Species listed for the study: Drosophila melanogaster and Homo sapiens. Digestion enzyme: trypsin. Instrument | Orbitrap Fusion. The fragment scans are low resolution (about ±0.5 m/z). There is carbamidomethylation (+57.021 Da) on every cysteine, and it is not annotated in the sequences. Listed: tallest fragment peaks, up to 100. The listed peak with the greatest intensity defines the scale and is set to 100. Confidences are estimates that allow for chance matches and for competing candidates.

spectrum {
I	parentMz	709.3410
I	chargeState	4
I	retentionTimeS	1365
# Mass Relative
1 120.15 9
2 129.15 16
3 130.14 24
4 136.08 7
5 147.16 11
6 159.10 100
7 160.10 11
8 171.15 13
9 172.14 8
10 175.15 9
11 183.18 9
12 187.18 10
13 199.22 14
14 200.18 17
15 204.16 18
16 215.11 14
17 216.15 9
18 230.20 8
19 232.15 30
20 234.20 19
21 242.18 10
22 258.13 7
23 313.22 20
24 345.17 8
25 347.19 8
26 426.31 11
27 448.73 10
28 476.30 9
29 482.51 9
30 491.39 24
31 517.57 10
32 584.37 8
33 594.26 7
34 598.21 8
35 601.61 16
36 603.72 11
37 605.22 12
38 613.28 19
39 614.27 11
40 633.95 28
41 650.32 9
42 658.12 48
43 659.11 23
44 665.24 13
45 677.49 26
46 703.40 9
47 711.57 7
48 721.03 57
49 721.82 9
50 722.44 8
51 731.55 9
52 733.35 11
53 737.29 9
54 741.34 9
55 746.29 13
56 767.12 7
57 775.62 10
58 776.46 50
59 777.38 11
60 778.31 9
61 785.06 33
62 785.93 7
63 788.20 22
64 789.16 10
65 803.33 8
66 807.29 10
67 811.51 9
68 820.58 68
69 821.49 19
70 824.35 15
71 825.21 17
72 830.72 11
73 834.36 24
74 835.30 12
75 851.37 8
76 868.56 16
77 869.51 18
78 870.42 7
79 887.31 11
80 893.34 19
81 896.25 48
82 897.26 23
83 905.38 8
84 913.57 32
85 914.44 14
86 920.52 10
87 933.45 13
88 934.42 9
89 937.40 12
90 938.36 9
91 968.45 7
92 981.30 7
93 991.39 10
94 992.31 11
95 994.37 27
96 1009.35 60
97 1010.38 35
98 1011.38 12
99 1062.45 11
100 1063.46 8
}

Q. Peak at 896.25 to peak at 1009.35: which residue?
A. The distance between the peaks is 113.10, which fits the residue mass of leucine or isoleucine (L/I), 113.08.

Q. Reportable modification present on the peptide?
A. Modifications to report: none.

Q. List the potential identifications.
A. ACIAGHDGNIWAQSSGFEVTKEELSK
ID confidence: 0.99
Close rivals: nothing close

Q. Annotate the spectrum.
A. {"y_1": 147.16, "y_2": 234.20, "y_3": 347.19, "y_4": 476.30, "y_5": 605.22, "y_6": 733.35, "y_7": 834.36, "y_8": 933.45, "y_9": 1062.45, "y_13++": 721.03, "y_15++": 820.58, "y_16++": 913.57, "b_3": 345.17, "b_9": 896.25, "b_9++": 448.73, "b_10": 1009.35, "b_11++": 598.21, "b_14++": 741.34, "b_10-H2O": 991.39, "a_10": 981.30, "b_12++ or y_11++": 633.95, "y_14++ or b_15++": 785.06, "imm(W)": 159.10, "y_7 M+1": 835.30, "b_9 M+1": 897.26, "y_8 M+1": 934.42, "b_10 M+1": 1010.38, "y_9 M+1": 1063.46}

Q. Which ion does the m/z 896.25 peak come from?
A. The identity of the m/z 896.25 peak is b_9: the first 9 residues (ACIAGHDGN), charge 1+.

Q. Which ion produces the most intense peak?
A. It is imm(W) at m/z 159.10: the immonium ion of tryptophan.

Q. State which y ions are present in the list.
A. y1, y2, y3, y4, y5, y6, y7, y8, y9, y13, y15 and y16.